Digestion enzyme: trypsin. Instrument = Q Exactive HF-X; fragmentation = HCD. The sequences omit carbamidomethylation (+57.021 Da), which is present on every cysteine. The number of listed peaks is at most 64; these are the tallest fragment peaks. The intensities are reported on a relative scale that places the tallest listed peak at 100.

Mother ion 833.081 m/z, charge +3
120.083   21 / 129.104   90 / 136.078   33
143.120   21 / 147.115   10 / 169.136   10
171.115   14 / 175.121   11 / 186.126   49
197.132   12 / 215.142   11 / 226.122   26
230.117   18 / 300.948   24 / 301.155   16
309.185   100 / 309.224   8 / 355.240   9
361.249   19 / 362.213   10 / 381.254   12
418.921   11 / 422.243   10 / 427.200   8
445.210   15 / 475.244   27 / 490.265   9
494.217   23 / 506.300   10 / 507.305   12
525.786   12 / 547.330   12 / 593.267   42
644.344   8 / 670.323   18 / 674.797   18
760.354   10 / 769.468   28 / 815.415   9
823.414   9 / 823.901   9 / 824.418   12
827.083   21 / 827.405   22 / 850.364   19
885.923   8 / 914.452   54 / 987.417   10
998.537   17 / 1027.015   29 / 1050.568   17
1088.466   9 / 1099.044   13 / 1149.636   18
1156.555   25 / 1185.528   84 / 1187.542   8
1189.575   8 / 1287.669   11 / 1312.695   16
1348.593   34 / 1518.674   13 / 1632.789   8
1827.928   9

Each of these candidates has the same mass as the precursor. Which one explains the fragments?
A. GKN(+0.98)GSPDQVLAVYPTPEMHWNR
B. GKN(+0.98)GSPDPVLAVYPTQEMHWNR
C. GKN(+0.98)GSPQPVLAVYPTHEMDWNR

(C)
Matched b and y ions: 8 for A, 9 for B and 24 for C.

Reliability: confident, 99%
Assigned peaks: 175.121 [y1] | 475.244 [y3] | 850.364 [y6] | 987.417 [y7] | 494.217 [y7^2+] | 1088.466 [y8] | 1185.528 [y9] | 593.267 [y9^2+] | 1348.593 [y10] | 674.797 [y10^2+] | 1518.674 [y12] | 1827.928 [y15] | 914.452 [y15^2+] | 1027.015 [y17^2+] | 1099.044 [y19^2+] | 1156.555 [y20^2+] | 186.126 [b2] | 301.155 [b3] | 445.210 [b5] | 670.323 [b7] | 490.265 [b10^2+] | 1050.568 [b11] | 525.786 [b11^2+] | 1149.636 [b12] | 1312.695 [b13] | 427.200 [b5-18] | 815.415 [b16-18^2+] | 827.083 [parent-18^3+] | 827.405 [parent-17^3+] | 143.120 [int. AV-28] | 169.136 [int. PV-28] | 171.115 [int. AV] | 197.132 [int. PV] | 226.122 [int. PQ] | 381.254 [int. PVLA] | 422.243 [int. PQPV] | 136.078 [immonium Y]